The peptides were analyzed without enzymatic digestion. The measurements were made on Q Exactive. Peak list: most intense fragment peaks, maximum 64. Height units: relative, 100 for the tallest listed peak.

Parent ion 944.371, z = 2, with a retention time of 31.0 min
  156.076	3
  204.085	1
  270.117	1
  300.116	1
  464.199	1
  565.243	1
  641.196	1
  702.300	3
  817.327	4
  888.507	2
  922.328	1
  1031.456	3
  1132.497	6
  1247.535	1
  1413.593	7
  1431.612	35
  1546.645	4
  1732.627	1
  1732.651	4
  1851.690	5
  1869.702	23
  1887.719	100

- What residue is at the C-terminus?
  Residue: histidine (H).

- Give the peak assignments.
  y1 156.076, y2 270.117, internal DPS 300.116, y4 464.199, y5 565.243, b6 641.196, y6 702.300, y7 817.327, y9 1031.456, y10 1132.497, y11 1247.535, y13-H2O 1413.593, y13 1431.612, y14 1546.645, b16 1732.651, p 1887.719

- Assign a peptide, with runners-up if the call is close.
  [Gln->pyro-Glu]-QDDDPSDTTIDHTGHNH
ID confidence: almost certain

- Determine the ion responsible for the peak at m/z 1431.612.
  Identity of m/z 1431.612: y13 - the last 13 residues (PSDTTIDHTGHNH), charge 1+.

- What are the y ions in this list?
  y1, y2, y4, y5, y6, y7, y9, y10, y11, y13 and y14.

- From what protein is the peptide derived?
  Filaggrin-like (CELE_F40F8.5, H2L2A2), residues 330 to 346.